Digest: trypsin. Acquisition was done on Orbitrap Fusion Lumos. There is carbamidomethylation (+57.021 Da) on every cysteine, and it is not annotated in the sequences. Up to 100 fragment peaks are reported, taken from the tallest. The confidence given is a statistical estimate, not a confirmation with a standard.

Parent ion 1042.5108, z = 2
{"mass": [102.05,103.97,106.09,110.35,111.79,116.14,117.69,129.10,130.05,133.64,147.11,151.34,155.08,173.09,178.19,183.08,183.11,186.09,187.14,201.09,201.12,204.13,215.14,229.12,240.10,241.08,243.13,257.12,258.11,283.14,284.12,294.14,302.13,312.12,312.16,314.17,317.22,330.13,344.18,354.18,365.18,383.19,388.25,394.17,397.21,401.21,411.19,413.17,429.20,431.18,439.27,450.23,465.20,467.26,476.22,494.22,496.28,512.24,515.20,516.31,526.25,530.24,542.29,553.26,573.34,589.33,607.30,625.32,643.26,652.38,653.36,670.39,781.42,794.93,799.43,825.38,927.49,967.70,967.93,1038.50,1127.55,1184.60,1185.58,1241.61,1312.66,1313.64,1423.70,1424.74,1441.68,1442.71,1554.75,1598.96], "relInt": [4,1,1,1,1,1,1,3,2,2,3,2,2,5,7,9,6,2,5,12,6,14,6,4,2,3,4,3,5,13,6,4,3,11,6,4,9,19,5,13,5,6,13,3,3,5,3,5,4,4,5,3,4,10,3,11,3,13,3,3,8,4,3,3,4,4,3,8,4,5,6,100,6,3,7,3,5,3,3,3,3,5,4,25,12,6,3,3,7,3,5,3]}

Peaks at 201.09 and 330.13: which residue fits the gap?
Subtraction gives 129.04, which matches the residue mass of glutamate (E) (129.04).

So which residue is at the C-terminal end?
K, lysine.

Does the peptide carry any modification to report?
Modifications to report: none.

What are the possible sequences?
EAEVTLEAGGAEQEPGQALGK [almost certain]

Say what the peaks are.
y1 +K = 147.11, y2 +G = 204.13, y3 +L = 317.22, y4 +A = 388.25, y5 +Q = 516.31, y6 +G = 573.34, y7 +P = 670.39, y8 +E = 799.43, y9 +Q = 927.49, y11 +AE = 1127.55, y12 +G = 1184.60, y13 +G = 1241.61, y14 +A = 1312.66, y15 +E = 1441.68, y16 +L = 1554.75, b2 +EA = 201.09, b3 +E = 330.13, b4 +V = 429.20, b5 +T = 530.24, y1-H2O = 129.10, y7-NH3 = 653.36, y8-H2O = 781.42, y10-H2O = 1038.50, y15-H2O = 1423.70, b2-H2O = 183.08, b3-H2O = 312.12, b4-H2O = 411.19, b5-H2O = 512.24, b6-H2O = 625.32, a1 = 102.05, a2 = 173.09, a3 = 302.13, PG internal = 155.08, VT-H2O internal = 183.11, GQ internal = 186.09, TL-CO internal = 187.14, VT internal = 201.12, TL internal = 215.14, EV internal = 229.12, EQ-H2O internal = 240.10, LE internal = 243.13, GQA internal = 257.12, EQ internal = 258.11, PGQ internal = 283.14, EPG internal = 284.12, LEA internal = 314.17, TLE internal = 344.18, PGQA internal = 354.18, PGQAL internal = 467.26

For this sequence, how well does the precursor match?
Taking 1042.5107 as the calculated m/z, the error equals +0.1 ppm.

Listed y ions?
y1, y2, y3, y4, y5, y6, y7, y8, y9, y11, y12, y13, y14, y15 and y16.